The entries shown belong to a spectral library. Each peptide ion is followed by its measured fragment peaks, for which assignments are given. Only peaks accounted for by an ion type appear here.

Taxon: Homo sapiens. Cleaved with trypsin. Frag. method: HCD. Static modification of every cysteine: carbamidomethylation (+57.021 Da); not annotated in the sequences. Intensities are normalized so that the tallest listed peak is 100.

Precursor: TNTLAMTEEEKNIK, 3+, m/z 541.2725
102.055 17 immonium E
104.053 19 immonium M
129.102 100 y1-H2O
130.086 34 y1-NH3
147.113 53 y1
175.090 19 internal AM-CO
185.128 11 internal LA
187.144 57 internal TL-CO
188.103 14 a2
199.071 20 b2-NH3
203.085 15 internal AM
215.139 36 internal TL
216.098 81 b2
286.175 21 internal TLA
299.135 22 b3-H2O
317.145 20 b3
374.239 18 y3
495.758 45 y8++
502.337 15 y4
561.279 41 y9++
587.794 15 y10-H2O++
596.797 91 y10++
631.377 16 y5
653.339 32 y11++
703.863 26 y12++
752.366 10 y13-NH3++
760.420 30 y6
889.461 31 y7
990.507 55 y8
1121.548 22 y9
1192.589 25 y10
Chance of being right: 99%

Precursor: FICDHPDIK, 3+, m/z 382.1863
110.072 15 immonium H
120.081 100 immonium F
129.102 32 y1-H2O
130.086 13 y1-NH3
133.043 3 immonium C(cam)
147.113 26 y1
185.092 2 internal PD-CO
213.087 5 internal PD
225.098 2 internal DH-CO
233.165 26 a2
235.119 2 internal HP
236.642 3 y4++
242.186 3 y2-H2O
253.095 2 internal DH
260.197 34 y2
261.160 2 b2
276.064 2 internal CD
326.171 2 internal PDI
350.145 4 internal DHP
413.123 12 internal CDH
442.700 8 y7++
465.174 2 internal DHPD
472.276 13 y4
499.241 4 y8++
526.208 3 internal ICDH
591.323 3 y5-H2O
609.334 4 y5
724.357 4 y6
884.390 7 y7
Chance of being right: 99%